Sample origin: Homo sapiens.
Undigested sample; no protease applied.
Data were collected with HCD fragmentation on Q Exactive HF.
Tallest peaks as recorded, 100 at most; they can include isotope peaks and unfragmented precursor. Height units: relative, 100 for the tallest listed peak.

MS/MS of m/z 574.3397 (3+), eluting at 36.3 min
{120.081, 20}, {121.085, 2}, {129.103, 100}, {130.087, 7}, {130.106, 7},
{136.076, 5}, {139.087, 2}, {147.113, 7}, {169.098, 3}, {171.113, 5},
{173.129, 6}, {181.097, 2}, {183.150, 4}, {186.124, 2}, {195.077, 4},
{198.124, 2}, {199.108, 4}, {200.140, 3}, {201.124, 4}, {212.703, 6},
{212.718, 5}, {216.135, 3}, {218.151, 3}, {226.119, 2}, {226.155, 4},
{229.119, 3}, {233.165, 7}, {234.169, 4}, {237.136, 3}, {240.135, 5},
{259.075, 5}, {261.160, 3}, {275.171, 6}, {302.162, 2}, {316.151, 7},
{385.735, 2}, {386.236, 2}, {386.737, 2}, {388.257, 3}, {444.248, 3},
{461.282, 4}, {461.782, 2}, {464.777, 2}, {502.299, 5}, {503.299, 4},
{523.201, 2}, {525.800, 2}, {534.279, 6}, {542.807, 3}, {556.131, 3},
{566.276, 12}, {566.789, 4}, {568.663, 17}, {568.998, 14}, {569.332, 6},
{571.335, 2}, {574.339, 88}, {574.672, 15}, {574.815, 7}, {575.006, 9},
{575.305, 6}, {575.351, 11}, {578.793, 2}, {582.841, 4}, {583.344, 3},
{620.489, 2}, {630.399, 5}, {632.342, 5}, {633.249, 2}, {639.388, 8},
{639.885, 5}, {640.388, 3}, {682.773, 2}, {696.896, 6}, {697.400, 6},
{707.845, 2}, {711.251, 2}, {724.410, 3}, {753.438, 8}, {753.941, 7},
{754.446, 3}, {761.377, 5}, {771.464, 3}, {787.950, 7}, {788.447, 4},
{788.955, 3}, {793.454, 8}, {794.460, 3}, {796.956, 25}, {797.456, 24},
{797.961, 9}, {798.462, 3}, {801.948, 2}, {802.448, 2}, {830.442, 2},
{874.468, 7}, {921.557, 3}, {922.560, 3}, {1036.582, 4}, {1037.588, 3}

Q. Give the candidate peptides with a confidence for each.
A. KSIDLKDKYKNIGAK - 0.99

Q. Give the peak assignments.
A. y1 (147.113), y2 (218.151), y3 (275.171), y4 (388.257), y5 (502.299), y6 (630.399), y7 (793.454), y8 (921.557), y8++ (461.282), y9 (1036.582), y10++ (582.841), y11++ (639.388), y12++ (696.896), y13++ (753.438), y14++ (796.956), b2 (216.135), b4 (444.248), b8++ (464.777), b14++ (787.950), y1-H2O (129.103), y1-NH3 (130.087), y2-H2O (200.140), y2-NH3 (201.124), b2-H2O (198.124), b2-NH3 (199.108), precursor-NH3+++ (568.663), precursor+++ (574.339), SID internal (316.151), imm(Y) (136.076), y1-H2O isotope (130.106), y8++ isotope (461.782), precursor-NH3+++ isotope (568.998), precursor-NH3+++ 2nd isotope (569.332), precursor+++ isotope (574.672), precursor+++ 2nd isotope (575.006), y10++ isotope (583.344), y11++ isotope (639.885), y11++ 2nd isotope (640.388), y12++ isotope (697.400), y13++ isotope (753.941), y13++ 2nd isotope (754.446), b14++ isotope (788.447), b14++ 2nd isotope (788.955), y7 isotope (794.460), y14++ isotope (797.456), y14++ 2nd isotope (797.961), y14++ 3rd isotope (798.462), y8 isotope (922.560), y9 isotope (1037.588)

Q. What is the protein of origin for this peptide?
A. 60 kDa heat shock protein, mitochondrial (HSPD1, P10809), residues 82 to 96.

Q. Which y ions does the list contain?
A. y1, y2, y3, y4, y5, y6, y7, y8, y9, y10, y11, y12, y13 and y14.